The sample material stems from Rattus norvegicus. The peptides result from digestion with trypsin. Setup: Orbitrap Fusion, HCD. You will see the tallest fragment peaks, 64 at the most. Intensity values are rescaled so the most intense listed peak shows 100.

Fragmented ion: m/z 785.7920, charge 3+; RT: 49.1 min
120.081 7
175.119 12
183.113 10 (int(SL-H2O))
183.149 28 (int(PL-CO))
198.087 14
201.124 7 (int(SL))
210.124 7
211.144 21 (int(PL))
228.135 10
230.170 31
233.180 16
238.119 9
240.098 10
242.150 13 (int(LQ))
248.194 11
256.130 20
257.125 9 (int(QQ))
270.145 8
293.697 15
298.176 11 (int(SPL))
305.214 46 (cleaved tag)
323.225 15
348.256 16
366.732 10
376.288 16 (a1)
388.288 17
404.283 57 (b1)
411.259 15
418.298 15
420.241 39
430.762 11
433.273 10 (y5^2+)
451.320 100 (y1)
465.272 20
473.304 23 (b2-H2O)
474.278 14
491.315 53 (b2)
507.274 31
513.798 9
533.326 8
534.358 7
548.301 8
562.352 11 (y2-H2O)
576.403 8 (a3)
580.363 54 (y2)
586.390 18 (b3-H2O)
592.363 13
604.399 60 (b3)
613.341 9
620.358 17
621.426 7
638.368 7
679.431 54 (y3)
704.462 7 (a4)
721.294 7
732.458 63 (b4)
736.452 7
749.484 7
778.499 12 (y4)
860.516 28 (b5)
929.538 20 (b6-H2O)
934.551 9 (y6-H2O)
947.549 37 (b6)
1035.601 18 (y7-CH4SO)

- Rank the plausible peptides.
  [+304.2071]-VSLQQSPLVM[+15.9949]SSVVEK[+304.2071] [0.90]

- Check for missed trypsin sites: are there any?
  No missed cleavages.

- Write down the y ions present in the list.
  y1, y2, y3, y4 and y5.

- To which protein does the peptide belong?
  Protein piccolo (Pclo, Q9JKS6), residues 4576 to 4591.